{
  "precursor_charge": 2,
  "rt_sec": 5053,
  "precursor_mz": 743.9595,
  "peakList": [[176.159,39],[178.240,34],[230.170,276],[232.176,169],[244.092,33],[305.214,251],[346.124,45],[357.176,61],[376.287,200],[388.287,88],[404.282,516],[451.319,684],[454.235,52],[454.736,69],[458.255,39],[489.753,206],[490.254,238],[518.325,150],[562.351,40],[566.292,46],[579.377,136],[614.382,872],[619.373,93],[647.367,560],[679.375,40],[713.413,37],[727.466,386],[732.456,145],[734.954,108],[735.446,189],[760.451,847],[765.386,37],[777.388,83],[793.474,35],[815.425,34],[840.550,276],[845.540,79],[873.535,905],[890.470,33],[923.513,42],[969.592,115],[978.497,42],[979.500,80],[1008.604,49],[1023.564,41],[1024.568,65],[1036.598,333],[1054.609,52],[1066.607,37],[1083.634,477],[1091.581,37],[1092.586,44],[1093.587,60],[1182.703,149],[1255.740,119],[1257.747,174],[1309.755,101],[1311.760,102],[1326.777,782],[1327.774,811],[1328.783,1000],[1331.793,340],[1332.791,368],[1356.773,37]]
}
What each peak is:
451.32  y1 +K(+304.21)
614.38  y2 +Y
727.47  y3 +I
840.55  y4 +L
969.59  y5 +E
1083.63  y6 +N
404.28  b1 +(+304.21)-V
518.33  b2 +N
647.37  b3 +E
760.45  b4 +L
873.54  b5 +I
1036.60  b6 +Y
1066.61  y6-NH3
376.29  a1
619.37  a3
732.46  a4
845.54  a5
1008.60  a6
734.95  parent-H2O++
735.45  parent-NH3++
244.09  int(NE)
357.18  int(NEL)
305.21  whole tag
Matches: {"(+304.21)-VNELIYK(+304.21)": "99%"}
Mods: a TMTpro tag on the N-terminus and a TMTpro tag on K7 | Matched intensity: 54% | Bonds covered: 6 of 6 | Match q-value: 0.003 | Protein: Large ribosomal subunit protein uL30 (RPL7, P18124) | Species: Homo sapiens | Order not fixed by the main ion series: none

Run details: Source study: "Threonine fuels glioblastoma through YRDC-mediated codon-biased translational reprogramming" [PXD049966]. Source organism: Homo sapiens. Sample conditions: strain: GSC456; material: glioblastoma stem cells; health: glioblastoma; fraction: 04. Digestion protease: trypsin. Recorded with HCD fragmentation (instrument: Orbitrap Fusion Lumos).